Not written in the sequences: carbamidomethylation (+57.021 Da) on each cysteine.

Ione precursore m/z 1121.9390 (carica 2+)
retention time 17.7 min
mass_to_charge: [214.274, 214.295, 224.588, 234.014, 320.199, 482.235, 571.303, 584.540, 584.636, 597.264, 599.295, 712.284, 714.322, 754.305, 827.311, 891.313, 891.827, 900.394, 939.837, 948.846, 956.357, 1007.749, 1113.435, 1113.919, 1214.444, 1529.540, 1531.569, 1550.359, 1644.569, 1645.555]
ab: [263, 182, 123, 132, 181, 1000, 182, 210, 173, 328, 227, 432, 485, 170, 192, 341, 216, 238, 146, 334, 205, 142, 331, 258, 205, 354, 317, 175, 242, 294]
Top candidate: K(lac)FNHDGEEEEEDDDYGSR (prob. 85%)
Chemical formula: C91H127N25O42 | Theoretical neutral mass: 2241.8570 Da | Error: +2.9 ppm | Bond coverage: 10 of 17 | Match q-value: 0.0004 | Taxon: Homo sapiens | Measured neutral mass: 2241.863 Da
Labelled peaks:
mz,ion
482.235,y4
597.264,y5
712.284,y6
827.311,y7
956.357,y8
1214.444,y10
1529.540,y13
1644.569,y14
891.313,y15^2
599.295,b4
714.322,b5
900.394,b7
1531.569,b12
939.837,y16-NH3^2
754.305,b6-NH3
320.199,a2
1113.435,prec-NH3^2

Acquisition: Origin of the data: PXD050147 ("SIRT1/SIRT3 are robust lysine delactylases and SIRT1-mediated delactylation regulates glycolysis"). This sample is of Homo sapiens origin. Experimental condition: strain: HepG2; material: cells; health: hepatoblastoma; genotype: SIRT1 knockout; extract: lysine lactylation peptide enrichment (pan anti-Kla). Protease: trypsin. The mass spectrometer used was Q Exactive HF, with HCD as the fragmentation method.